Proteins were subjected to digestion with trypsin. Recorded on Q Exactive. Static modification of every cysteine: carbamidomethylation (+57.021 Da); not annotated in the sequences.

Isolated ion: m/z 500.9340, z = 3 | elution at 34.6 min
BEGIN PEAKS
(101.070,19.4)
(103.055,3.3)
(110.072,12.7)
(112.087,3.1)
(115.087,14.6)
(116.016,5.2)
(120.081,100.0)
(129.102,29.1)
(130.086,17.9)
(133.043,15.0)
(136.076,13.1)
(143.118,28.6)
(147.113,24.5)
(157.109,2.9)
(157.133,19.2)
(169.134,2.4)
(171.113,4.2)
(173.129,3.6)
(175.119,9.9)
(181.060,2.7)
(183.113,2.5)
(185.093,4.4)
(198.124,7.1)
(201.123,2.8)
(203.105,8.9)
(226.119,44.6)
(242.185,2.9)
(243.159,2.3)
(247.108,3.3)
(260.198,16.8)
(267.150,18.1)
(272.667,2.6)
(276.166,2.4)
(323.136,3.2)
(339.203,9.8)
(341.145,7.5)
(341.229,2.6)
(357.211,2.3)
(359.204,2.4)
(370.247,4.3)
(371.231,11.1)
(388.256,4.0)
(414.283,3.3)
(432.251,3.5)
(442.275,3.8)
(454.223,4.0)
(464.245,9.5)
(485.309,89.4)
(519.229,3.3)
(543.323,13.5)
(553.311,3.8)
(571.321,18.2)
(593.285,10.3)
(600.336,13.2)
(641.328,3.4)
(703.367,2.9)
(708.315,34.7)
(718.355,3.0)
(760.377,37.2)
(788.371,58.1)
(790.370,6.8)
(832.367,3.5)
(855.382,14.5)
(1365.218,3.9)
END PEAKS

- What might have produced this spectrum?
  ALRTECGIDPQLK
Confidence: 99%

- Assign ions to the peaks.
  147.11 y1
260.20 y2
388.26 y3
485.31 y4
243.16 y4²⁺
600.34 y5
357.21 y6²⁺
341.23 b3
442.28 b4
571.32 b5
788.37 b7
129.10 y1-H2O
130.09 y1-NH3
242.19 y2-H2O
370.25 y3-H2O
371.23 y3-NH3
553.31 b5-H2O
157.13 a2
414.28 a4
543.32 a5
760.38 a7
339.20 PQL internal
341.15 DPQ internal
101.07 imm Q
112.09 imm R-NH3
133.04 imm C(cam)
Apparently also in the isolation window: FFDETSTR, charge 2, m/z 501.73; its peaks: y1 175.12, y2 276.17, y4 464.25, y5 593.29, y6 708.32, y7 855.38